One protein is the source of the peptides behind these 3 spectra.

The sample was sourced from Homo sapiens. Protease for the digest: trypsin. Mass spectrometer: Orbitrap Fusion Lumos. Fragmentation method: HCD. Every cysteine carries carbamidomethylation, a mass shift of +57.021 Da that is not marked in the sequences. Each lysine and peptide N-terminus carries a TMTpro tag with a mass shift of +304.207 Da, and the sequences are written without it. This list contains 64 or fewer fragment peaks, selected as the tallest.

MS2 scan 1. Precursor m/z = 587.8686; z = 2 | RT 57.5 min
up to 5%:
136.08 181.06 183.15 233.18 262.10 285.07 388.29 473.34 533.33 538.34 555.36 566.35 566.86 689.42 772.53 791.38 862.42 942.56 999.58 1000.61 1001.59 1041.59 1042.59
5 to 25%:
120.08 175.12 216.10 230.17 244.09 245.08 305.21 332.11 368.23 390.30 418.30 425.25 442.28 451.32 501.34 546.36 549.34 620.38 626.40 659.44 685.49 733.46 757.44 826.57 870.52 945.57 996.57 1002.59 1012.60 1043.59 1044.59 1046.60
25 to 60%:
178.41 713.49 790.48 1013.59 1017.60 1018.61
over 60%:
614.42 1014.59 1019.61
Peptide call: LMALGPIR
P(correct): 99%
Ions assigned: b5 = 790.48; y1 = 175.12; b3 = 620.38; b1 = 418.30; b4 = 733.46; y4-NH3 = 425.25; y7 = 757.44; y3-NH3 = 368.23; cleaved tag = 305.21; b2 = 549.34; y6 = 626.40; a1 = 390.30; y4 = 442.28; y5 = 555.36; b7 = 1000.61; y5-NH3 = 538.34

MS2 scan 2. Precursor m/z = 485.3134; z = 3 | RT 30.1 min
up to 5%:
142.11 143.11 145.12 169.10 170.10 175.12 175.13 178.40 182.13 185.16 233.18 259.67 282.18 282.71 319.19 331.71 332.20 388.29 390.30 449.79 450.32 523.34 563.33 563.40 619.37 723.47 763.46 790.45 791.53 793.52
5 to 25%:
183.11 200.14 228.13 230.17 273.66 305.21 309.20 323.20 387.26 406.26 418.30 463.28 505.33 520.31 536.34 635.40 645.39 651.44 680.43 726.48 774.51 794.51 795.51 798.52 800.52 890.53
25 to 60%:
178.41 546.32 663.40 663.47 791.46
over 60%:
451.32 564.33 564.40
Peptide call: TGTVQVLK
P(correct): 99%
Ions assigned: b3 = 564.33; y1 = 451.32; y2 = 564.40; b5 = 791.46; b4 = 663.40; b3-H2O = 546.32; y3 = 663.47; a4 = 635.40; a3 = 536.34; b2 = 463.28; internal VQ = 228.13; b4-H2O = 645.39; cleaved tag = 305.21; b1 = 406.26; internal VQ-CO = 200.14; b6 = 890.53; y4-NH3 = 774.51; a5 = 763.46; y2++ = 282.71; y4 = 791.53

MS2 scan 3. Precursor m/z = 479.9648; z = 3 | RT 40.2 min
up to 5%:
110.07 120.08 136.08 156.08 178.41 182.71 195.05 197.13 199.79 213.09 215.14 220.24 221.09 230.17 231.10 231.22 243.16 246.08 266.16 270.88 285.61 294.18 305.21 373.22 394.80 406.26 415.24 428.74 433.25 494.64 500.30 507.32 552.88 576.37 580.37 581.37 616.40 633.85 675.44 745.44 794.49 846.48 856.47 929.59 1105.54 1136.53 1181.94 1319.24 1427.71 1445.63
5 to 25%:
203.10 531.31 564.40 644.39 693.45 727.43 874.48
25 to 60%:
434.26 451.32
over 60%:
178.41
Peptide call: EPLTELK
P(correct): 99%
Ions assigned: y1 = 451.32; b1 = 434.26; y2 = 564.40; b3 = 644.39; b2 = 531.31; b5 = 874.48; b4-H2O = 727.43; y3 = 693.45; internal TE-CO = 203.10; internal TE = 231.10; a3 = 616.40; cleaved tag = 305.21; y4 = 794.49; b4 = 745.44; y3-H2O = 675.44; internal LT-H2O = 197.13; b5-H2O = 856.47; a1 = 406.26; a5 = 846.48; internal TE-H2O = 213.09; internal LT = 215.14

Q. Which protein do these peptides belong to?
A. Microtubule-actin cross-linking factor 1, isoforms 6/7 (MACF1, O94854).